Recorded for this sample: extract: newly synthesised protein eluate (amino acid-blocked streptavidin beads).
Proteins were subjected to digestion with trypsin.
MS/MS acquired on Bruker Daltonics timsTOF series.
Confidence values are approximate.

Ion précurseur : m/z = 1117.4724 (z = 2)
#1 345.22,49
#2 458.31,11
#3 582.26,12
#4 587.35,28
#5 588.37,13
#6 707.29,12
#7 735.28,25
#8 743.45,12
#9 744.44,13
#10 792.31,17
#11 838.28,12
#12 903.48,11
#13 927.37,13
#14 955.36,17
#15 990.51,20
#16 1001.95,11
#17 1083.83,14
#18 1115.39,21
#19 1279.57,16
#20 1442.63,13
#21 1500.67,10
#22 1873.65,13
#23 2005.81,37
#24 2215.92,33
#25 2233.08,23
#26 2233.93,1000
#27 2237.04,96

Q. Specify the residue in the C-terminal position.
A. Residue: arginine (R).

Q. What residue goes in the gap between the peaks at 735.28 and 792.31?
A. The gap equals 57.03 and corresponds to glycine (G), which has a residue mass of 57.02.

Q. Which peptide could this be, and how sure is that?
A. VEDEDFGYC[+57.0215]ESC[+57.0215]GVEIGIR (99%)

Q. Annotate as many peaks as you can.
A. 345.22 y3, 458.31 y4, 587.35 y5, 707.29 a6, 735.28 b6, 743.45 y7, 792.31 b7, 903.48 y8, 927.37 a8, 955.36 b8, 990.51 y9, 1115.39 b9, 1279.57 y11, 1442.63 y12, 2005.81 y17, 2233.93 precursor

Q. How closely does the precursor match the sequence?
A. Expected m/z 1117.4725; deviation 0.0 ppm.

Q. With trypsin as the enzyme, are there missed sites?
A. No site was missed.